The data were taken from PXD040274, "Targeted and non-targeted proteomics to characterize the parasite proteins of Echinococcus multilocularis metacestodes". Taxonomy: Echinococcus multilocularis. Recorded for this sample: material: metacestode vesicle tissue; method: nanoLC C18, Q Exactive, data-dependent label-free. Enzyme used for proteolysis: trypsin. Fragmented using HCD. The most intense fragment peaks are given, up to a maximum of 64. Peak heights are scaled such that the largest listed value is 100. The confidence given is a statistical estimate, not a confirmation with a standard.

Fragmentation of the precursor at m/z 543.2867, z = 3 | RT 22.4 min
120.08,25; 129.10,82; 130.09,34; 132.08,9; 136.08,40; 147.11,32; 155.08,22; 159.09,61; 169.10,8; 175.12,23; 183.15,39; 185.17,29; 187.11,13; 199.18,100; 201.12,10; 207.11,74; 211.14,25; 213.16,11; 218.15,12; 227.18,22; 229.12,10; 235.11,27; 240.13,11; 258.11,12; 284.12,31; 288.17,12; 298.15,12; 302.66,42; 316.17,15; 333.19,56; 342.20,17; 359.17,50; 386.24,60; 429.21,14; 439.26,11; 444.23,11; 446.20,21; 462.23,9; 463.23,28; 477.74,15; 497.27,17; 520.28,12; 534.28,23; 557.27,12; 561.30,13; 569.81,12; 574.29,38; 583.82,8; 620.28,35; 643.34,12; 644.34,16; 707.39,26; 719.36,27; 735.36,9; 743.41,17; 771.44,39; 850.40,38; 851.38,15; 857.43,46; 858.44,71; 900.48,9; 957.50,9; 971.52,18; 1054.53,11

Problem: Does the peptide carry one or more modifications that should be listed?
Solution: No, there is none to report.

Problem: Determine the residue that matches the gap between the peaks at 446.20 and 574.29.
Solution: The gap equals 128.09 and corresponds to lysine (K), which has a residue mass of 128.09.

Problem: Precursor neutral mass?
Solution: The value is 1626.838 Da, the product of (m/z − 1.00728) and 3.

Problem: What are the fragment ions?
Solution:
147.11 → y1 +K
333.19 → y2 +W
462.23 → y3 +E
561.30 → y4 +V
771.44 → y6 +PI
900.48 → y7 +E
957.50 → y8 +G
359.17 → b3 +RSD
446.20 → b4 +S
574.29 → b5 +K
429.21 → b8²⁺ +PGE
477.74 → b9²⁺ +P
534.28 → b10²⁺ +I
583.82 → b11²⁺ +V
129.10 → y1-H2O
130.09 → y1-NH3
316.17 → y2-NH3
444.23 → y3-H2O
557.27 → b5-NH3
284.12 → int PGE
342.20 → int IVE
439.26 → int EPIV
159.09 → imm W

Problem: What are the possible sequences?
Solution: RSDSKPGEPIVEWK - confident

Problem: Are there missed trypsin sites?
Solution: 1; cleavage was missed after R1.

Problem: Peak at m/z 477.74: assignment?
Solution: The identity of the m/z 477.74 peak is b9²⁺: the first 9 residues (RSDSKPGEP), charge 2+.

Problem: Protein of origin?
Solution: Proteasome subunit alpha type (EmuJ_000682300, A0A068Y446), residues 216 to 229 (other genes whose proteins hold it: 1).

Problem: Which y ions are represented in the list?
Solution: y1, y2, y3, y4, y6, y7 and y8.